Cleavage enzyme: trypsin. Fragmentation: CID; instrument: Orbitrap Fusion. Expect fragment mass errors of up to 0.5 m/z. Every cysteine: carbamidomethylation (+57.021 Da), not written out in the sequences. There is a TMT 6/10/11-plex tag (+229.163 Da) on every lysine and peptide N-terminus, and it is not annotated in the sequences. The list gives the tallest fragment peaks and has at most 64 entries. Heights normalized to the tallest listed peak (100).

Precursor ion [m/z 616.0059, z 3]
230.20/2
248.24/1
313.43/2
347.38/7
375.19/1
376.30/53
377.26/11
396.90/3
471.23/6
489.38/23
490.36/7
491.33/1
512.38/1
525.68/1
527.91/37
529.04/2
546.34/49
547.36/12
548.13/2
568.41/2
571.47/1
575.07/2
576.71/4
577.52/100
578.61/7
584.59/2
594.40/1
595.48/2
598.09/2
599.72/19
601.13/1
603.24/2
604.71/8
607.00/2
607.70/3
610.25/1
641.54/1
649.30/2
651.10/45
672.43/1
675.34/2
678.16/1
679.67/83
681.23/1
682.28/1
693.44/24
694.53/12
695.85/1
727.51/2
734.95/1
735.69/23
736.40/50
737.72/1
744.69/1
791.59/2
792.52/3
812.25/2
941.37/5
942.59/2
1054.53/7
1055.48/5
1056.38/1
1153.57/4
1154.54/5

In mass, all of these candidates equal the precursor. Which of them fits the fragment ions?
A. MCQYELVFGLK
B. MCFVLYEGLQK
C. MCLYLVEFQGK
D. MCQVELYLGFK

Best fit: A
Matched b and y ions by option: 13 for A, 1 for B, 3 for C and 6 for D.

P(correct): 99%
Ion assignments:
ion	m/z
y4^2	347.38
y1	376.30
y1 iso1	377.26
y5^2	396.90
b5^2	471.23
y2	489.38
y2 iso1	490.36
b6^2	527.91
y3	546.34
y3 iso1	547.36
b7^2	577.52
y8^2	599.72
b8^2	651.10
b9^2	679.67
y4	693.44
y4 iso1	694.53
b10^2	735.69
y5	792.52
b5	941.37
b6	1054.53
b6 iso1	1055.48
b7	1153.57